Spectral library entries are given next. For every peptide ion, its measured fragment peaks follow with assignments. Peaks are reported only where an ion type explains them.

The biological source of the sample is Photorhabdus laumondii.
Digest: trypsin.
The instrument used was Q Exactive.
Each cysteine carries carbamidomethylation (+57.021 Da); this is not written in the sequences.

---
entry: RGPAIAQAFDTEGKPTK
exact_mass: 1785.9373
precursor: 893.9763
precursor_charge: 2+
peaks:
- [129.10, 309, "y1-H2O"]
- [130.09, 25, "y1-NH3"]
- [147.11, 90, "y1"]
- [186.12, 211, "int GK"]
- [199.11, 53, "int PT"]
- [248.16, 65, "y2"]
- [327.20, 107, "y3-H2O"]
- [345.21, 1000, "y3"]
- [473.31, 42, "y4"]
- [495.31, 66, "b5"]
- [530.33, 160, "y5"]
- [531.33, 26, "y5 13C"]
- [566.35, 41, "b6"]
- [694.40, 65, "b7"]
- [721.87, 47, "b14++"]
- [760.42, 184, "y7"]
- [765.44, 71, "b8"]
- [770.40, 99, "b15++"]
- [811.92, 48, "b16-H2O++"]
- [820.92, 72, "b16++"]
- [875.45, 26, "y8"]
- [884.97, 319, "parent-H2O++"]
- [885.47, 444, "parent-NH3++"]
- [912.51, 82, "b9"]
- [1027.53, 330, "b10"]
- [1128.58, 75, "b11"]
- [1229.63, 41, "a12"]
- [1240.60, 23, "b12-NH3"]
- [1257.62, 281, "b12"]
- [1314.64, 203, "b13"]
- [1425.72, 39, "b14-NH3"]
- [1442.74, 732, "b14"]
Confidence: 99%

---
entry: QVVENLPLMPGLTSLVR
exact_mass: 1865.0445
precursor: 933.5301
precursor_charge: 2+
peaks:
- [175.12, 68, "y1"]
- [183.11, 55, "int SL-H2O"]
- [200.14, 165, "a2"]
- [201.12, 13, "int SL"]
- [210.12, 39, "b2-H2O"]
- [211.11, 19, "b2-NH3"]
- [211.14, 28, "int LP"]
- [226.08, 18, "int EN-H2O"]
- [228.13, 166, "b2"]
- [229.12, 47, "int VE"]
- [244.09, 58, "int EN"]
- [309.19, 41, "b3-H2O"]
- [310.18, 66, "b3-NH3"]
- [311.18, 15, "b3-NH3 13C"]
- [327.20, 85, "b3"]
- [339.17, 18, "int ENL-H2O"]
- [342.18, 17, "int PLM"]
- [343.16, 123, "int VEN"]
- [357.18, 27, "int ENL"]
- [428.25, 26, "a4"]
- [438.23, 42, "b4-H2O"]
- [439.22, 34, "b4-NH3"]
- [455.26, 16, "int LPLM"]
- [456.25, 82, "b4"]
- [474.31, 15, "y4"]
- [552.28, 51, "b5-H2O"]
- [553.26, 76, "b5-NH3"]
- [570.29, 61, "b5"]
- [575.36, 21, "y5"]
- [592.35, 19, "y11++"]
- [655.38, 27, "a6"]
- [665.36, 68, "b6-H2O"]
- [666.35, 216, "b6-NH3"]
- [683.37, 69, "b6"]
- [825.49, 17, "y8-NH3"]
- [842.51, 391, "y8"]
- [924.53, 56, "parent-H2O++"]
- [925.03, 76, "parent-NH3++"]
- [973.55, 84, "y9"]
- [1086.64, 44, "y10"]
- [1166.67, 18, "y11-NH3"]
- [1183.69, 1000, "y11"]
- [1296.78, 81, "y12"]
- [1410.82, 93, "y13"]
- [1539.86, 86, "y14"]
- [1638.93, 65, "y15"]
Confidence: 99%

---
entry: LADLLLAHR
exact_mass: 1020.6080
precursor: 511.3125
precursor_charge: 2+
peaks:
- [86.10, 1000, "immonium L/I"]
- [110.07, 51, "immonium H"]
- [157.13, 244, "a2"]
- [175.12, 114, "y1"]
- [185.13, 192, "b2"]
- [199.18, 94, "int LL-CO"]
- [201.12, 52, "int DL-CO"]
- [227.18, 66, "int LL"]
- [229.12, 38, "int DL"]
- [298.21, 22, "int LLA"]
- [300.16, 310, "b3"]
- [312.18, 47, "y2"]
- [342.20, 28, "int DLL"]
- [361.74, 29, "y6++"]
- [383.22, 152, "y3"]
- [385.25, 59, "a4"]
- [413.24, 77, "b4"]
- [419.25, 39, "y7++"]
- [454.77, 48, "y8++"]
- [496.30, 272, "y4"]
- [498.33, 22, "a5"]
- [526.32, 27, "b5"]
- [609.38, 236, "y5"]
- [722.47, 84, "y6"]
- [837.50, 216, "y7"]
- [908.53, 88, "y8"]
Confidence: 99%